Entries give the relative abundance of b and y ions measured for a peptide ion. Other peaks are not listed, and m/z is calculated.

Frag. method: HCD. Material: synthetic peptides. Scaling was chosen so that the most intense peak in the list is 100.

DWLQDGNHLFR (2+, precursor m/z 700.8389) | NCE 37
- 175.119; 24 <y1>
- 302.114; 100 <b2>
- 322.187; 25 <y2>
- 372.201; 3 <y6 2+>
- 415.198; 5 <b3>
- 429.714; 2 <y7 2+>
- 435.271; 17 <y3>
- 493.744; 2 <y8 2+>
- 550.286; 3 <y9 2+>
- 572.330; 15 <y4>
- 686.373; 5 <y5>
- 743.395; 74 <y6>
- 858.422; 55 <y7>
- 966.406; 1 <b8>
- 986.480; 58 <y8>
- 1099.564; 31 <y9>

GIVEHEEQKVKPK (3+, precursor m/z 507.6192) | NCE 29
- 147.113; 2 <y1>
- 171.113; 20 <b2>
- 244.166; 18 <y2>
- 270.181; 4 <b3>
- 364.245; 3 <y6 2+>
- 372.261; 5 <y3>
- 428.766; 1 <y7 2+>
- 471.329; 4 <y4>
- 493.287; 2 <y8 2+>
- 561.817; 30 <y9 2+>
- 575.299; 2 <b10 2+>
- 599.424; 3 <y5>
- 626.338; 33 <y10 2+>
- 639.346; 3 <b11 2+>
- 665.325; 2 <b6>
- 675.872; 100 <y11 2+>
- 727.482; 1 <y6>
- 794.368; 4 <b7>
- 856.525; 2 <y7>
- 922.427; 2 <b8>
- 985.568; 3 <y8>

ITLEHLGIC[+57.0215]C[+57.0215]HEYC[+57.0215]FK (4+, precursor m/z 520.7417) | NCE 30
- 147.113; 14 <y1>
- 215.139; 37 <b2>
- 294.181; 6 <y2>
- 295.130; 5 <y6 3+>
- 454.212; 5 <y3>
- 541.900; 44 <y12 3+>
- 584.915; 13 <y13 3+>
- 594.325; 10 <b5>
- 602.223; 18 <y8 2+>
- 617.275; 18 <y4>
- 622.609; 37 <y14 3+>
- 656.292; 100 <y15 3+>
- 687.275; 53 <y10 2+>
- 743.817; 54 <y11 2+>
- 746.318; 14 <y5>
- 764.430; 5 <b7>
- 812.347; 34 <y12 2+>
- 876.868; 27 <y13 2+>
- 883.377; 14 <y6>

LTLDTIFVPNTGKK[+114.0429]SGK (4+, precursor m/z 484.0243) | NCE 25
- 215.139; 3 <b2>
- 344.193; 7 <y9 3+>
- 377.216; 1 <y10 3+>
- 426.238; 1 <y11 3+>
- 443.250; 3 <b4>
- 467.259; 2 <y8 2+>
- 515.786; 100 <y9 2+>
- 544.298; 13 <b5>
- 565.320; 13 <y10 2+>
- 638.854; 38 <y11 2+>
- 657.382; 5 <b6>
- 718.421; 1 <y6>
- 745.920; 1 <y13 2+>
- 803.433; 1 <y14 2+>
- 804.450; 4 <b7>
- 819.468; 2 <y7>
- 933.511; 1 <y8>
- 1030.564; 6 <y9>

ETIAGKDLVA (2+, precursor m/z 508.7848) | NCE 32
- 189.123; 29 <y2>
- 231.098; 61 <b2>
- 344.182; 15 <b3>
- 602.351; 55 <y6>
- 673.388; 100 <y7>
- 715.362; 46 <b7>
- 786.472; 36 <y8>
- 828.446; 74 <b8>

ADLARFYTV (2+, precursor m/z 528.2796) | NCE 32
- 118.086; 63 <y1>
- 187.071; 39 <b2>
- 219.134; 90 <y2>
- 264.150; 2 <b5 2+>
- 300.155; 16 <b3>
- 337.685; 2 <b6 2+>
- 371.193; 2 <b4>
- 382.197; 2 <y3>
- 419.216; 2 <b7 2+>
- 435.248; 3 <y7 2+>
- 469.740; 5 <b8 2+>
- 527.294; 37 <b5>
- 674.362; 44 <b6>
- 685.367; 32 <y5>
- 756.404; 100 <y6>
- 837.425; 97 <b7>
- 869.488; 86 <y7>
- 938.473; 52 <b8>
- 984.515; 25 <y8>

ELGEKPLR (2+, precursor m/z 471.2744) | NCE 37
- 175.119; 35 <y1>
- 243.134; 7 <b2>
- 257.179; 6 <y4 2+>
- 350.211; 25 <y6 2+>
- 385.256; 88 <y3>
- 406.753; 14 <y7 2+>
- 513.351; 51 <y4>
- 642.393; 16 <y5>
- 699.415; 100 <y6>
- 812.499; 5 <y7>

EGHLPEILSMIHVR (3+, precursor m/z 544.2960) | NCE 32
- 175.119; 20 <y1>
- 187.071; 3 <b2>
- 206.127; 10 <y3 2+>
- 262.669; 8 <y4 2+>
- 274.187; 15 <y2>
- 324.130; 38 <b3>
- 328.189; 9 <y5 2+>
- 332.158; 2 <b6 2+>
- 371.705; 20 <y6 2+>
- 388.701; 3 <b7 2+>
- 411.246; 43 <y3>
- 428.247; 10 <y7 2+>
- 437.214; 37 <b4>
- 445.243; 4 <b8 2+>
- 484.789; 3 <y8 2+>
- 488.759; 3 <b9 2+>
- 524.330; 47 <y4>
- 534.267; 3 <b5>
- 597.837; 21 <y10 2+>
- 654.379; 3 <y11 2+>
- 655.371; 31 <y5>
- 663.310; 35 <b6>
- 679.350; 1 <b12 2+>
- 742.403; 100 <y6>
- 776.394; 41 <b7>
- 855.487; 31 <y7>
- 889.478; 4 <b8>
- 968.571; 10 <y8>
- 976.510; 7 <b9>
- 1097.614; 2 <y9>
- 1107.550; 2 <b10>

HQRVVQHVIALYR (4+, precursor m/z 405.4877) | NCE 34
- 175.119; 25 <y1>
- 211.617; 2 <b3 2+>
- 261.151; 2 <b4 2+>
- 266.125; 4 <b2>
- 295.832; 8 <b7 3+>
- 310.685; 7 <b5 2+>
- 328.854; 2 <b8 3+>
- 338.182; 14 <y2>
- 374.714; 66 <b6 2+>
- 422.226; 3 <b3>
- 443.244; 80 <b7 2+>
- 451.266; 23 <y3>
- 492.778; 11 <b8 2+>
- 521.294; 2 <b4>
- 522.303; 100 <y4>
- 549.320; 2 <b9 2+>
- 620.363; 12 <b5>
- 635.388; 57 <y5>
- 734.456; 6 <y6>
- 748.421; 62 <b6>
- 885.480; 4 <b7>

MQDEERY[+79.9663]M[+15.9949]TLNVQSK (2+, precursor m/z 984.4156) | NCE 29
- 147.113; 18 <y1>
- 234.145; 100 <y2>
- 260.106; 23 <b2>
- 362.203; 91 <y3>
- 375.133; 12 <b3>
- 461.272; 58 <y4>
- 504.176; 6 <b4>
- 575.315; 58 <y5>
- 590.196; 9 <b8 2+>
- 633.218; 7 <b5>
- 688.399; 20 <y6>
- 754.283; 16 <b11 2+>
- 789.320; 15 <b6>
- 803.818; 10 <b12 2+>
- 1179.385; 7 <b8>

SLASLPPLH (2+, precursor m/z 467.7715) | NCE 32
- 156.077; 11 <y1>
- 201.123; 36 <b2>
- 232.137; 2 <y4 2+>
- 269.161; 3 <y2>
- 272.160; 8 <b3>
- 359.193; 3 <b4>
- 366.214; 14 <y3>
- 463.266; 100 <y4>
- 576.350; 6 <y5>
- 663.382; 7 <y6>
- 734.420; 16 <y7>

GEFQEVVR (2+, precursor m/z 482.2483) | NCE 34
- 175.119; 33 <y1>
- 187.071; 36 <b2>
- 274.187; 21 <y2>
- 334.140; 4 <b3>
- 373.256; 36 <y3>
- 389.216; 5 <y6 2+>
- 502.298; 100 <y4>
- 630.357; 77 <y5>
- 777.425; 82 <y6>

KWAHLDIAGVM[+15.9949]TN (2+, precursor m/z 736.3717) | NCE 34
- 133.061; 55 <y1>
- 234.108; 100 <y2>
- 315.182; 5 <b2>
- 376.198; 16 <b6 2+>
- 381.144; 43 <y3>
- 386.219; 11 <b3>
- 432.740; 9 <b7 2+>
- 468.259; 13 <b8 2+>
- 496.769; 67 <b9 2+>
- 523.278; 31 <b4>
- 537.234; 3 <y5>
- 546.303; 48 <b10 2+>
- 608.271; 5 <y6>
- 619.821; 14 <b11 2+>
- 636.362; 27 <b5>
- 670.345; 4 <b12 2+>
- 721.355; 3 <y7>
- 751.389; 40 <b6>
- 864.473; 40 <b7>
- 935.510; 40 <b8>
- 992.531; 67 <b9>
- 1086.525; 3 <y10>
- 1091.600; 79 <b10>
- 1238.635; 8 <b11>

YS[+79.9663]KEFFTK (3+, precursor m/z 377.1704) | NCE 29
- 147.113; 83 <y1>
- 248.160; 100 <y2>
- 294.607; 3 <b4 2+>
- 395.229; 77 <y3>
- 400.221; 5 <y6 2+>
- 483.720; 3 <y7 2+>
- 542.297; 59 <y4>
- 671.340; 77 <y5>